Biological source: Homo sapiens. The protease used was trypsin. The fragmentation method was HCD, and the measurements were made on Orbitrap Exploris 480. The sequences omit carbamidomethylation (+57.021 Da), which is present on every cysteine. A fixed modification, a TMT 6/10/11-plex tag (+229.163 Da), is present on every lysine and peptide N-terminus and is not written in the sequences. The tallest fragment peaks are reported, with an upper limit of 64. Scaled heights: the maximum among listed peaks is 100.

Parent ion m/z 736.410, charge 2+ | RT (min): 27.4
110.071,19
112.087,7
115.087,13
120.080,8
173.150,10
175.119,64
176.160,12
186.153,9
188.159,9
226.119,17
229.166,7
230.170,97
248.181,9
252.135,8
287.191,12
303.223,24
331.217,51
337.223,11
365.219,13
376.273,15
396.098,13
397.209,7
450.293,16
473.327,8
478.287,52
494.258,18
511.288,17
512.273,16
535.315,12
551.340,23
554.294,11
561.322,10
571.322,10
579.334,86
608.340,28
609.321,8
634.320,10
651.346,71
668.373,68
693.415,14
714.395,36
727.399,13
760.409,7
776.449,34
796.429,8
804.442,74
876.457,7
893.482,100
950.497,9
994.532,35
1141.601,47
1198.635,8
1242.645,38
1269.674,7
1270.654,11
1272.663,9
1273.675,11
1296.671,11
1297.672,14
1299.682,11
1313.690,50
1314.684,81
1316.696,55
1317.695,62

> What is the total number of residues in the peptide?
The peptide has 11 residues.

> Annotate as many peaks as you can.
175.12 (y1) | 571.32 (y5) | 668.37 (y6) | 796.43 (y7) | 893.48 (y8) | 994.53 (y9) | 1141.60 (y10) | 331.22 (b1) | 478.29 (b2) | 579.33 (b3) | 804.44 (b5) | 554.29 (y5-17) | 651.35 (y6-17) | 876.46 (y8-17) | 561.32 (b3-18) | 303.22 (a1) | 450.29 (a2) | 551.34 (a3) | 776.45 (a5) | 727.40 (parent-18^2) | 226.12 (internal PQ) | 252.14 (internal PPG) | 365.22 (internal PPGL) | 397.21 (internal PGLE) | 494.26 (internal PPGLE) | 112.09 (immonium R-17) | 120.08 (immonium F) | 230.17 (whole tag)

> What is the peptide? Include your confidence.
TFTPQPPGLER
Confidence: secure, 99%

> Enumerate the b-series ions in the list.
b1, b2, b3 and b5.

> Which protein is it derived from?
Insulin-like growth factor-binding protein complex acid labile subunit (IGFALS, P35858), residues 520 to 530.